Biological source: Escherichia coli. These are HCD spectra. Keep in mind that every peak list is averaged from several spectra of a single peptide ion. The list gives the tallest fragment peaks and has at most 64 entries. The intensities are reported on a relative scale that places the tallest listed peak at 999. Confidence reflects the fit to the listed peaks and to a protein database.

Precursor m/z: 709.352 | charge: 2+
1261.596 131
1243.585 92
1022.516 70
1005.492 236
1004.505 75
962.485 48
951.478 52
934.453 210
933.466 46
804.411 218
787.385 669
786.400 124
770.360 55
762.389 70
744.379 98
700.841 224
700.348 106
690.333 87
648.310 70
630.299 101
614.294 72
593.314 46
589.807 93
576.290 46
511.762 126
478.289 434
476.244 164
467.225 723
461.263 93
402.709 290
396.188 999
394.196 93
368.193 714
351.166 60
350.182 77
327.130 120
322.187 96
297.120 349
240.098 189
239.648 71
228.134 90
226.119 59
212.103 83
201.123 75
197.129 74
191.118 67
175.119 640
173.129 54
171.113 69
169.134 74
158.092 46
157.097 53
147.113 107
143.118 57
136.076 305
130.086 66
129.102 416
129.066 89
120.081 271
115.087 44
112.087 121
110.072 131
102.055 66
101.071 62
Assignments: 175.119 is y1 | 478.289 is y3 | 593.314 is y4 | 804.411 is y6 | 402.709 is y6^2+ | 951.478 is y7 | 476.244 is y7^2+ | 1022.516 is y8 | 511.762 is y8^2+ | 589.807 is y10^2+ | 240.098 is b2 | 297.120 is b3 | 396.188 is b4 | 467.225 is b5 | 614.294 is b6 | 1243.585 is b11 | 158.092 is y1-17 | 461.263 is y3-17 | 576.290 is y4-17 | 690.333 is y5-17 | 786.400 is y6-18 | 787.385 is y6-17 | 394.196 is y6-17^2+ | 933.466 is y7-18 | 934.453 is y7-17 | 1004.505 is y8-18 | 1005.492 is y8-17 | 212.103 is a2 | 368.193 is a4 | 700.348 is parent-18^2+ | 700.841 is parent-17^2+ | 129.102 is int GV-28 | 143.118 is int VA-28 | 157.097 is int GV | 171.113 is int VA | 228.134 is int GVA | 327.130 is int PND | 630.299 is int PNDFR | 101.071 is Q immonium | 112.087 is R-17 immonium | 120.081 is F immonium
Best candidate: Q[Gln->pyro-Glu]QGVAFPNDFRR
Confidence: almost certain
Modified residues: cyclisation to pyroglutamate on Q1
Formula: C63H92N20O18
Share of listed intensity explained: 82%
Protein's organism: Escherichia coli
Order not shown by the fragments: Q1-Q2, P7-N8, F10-R11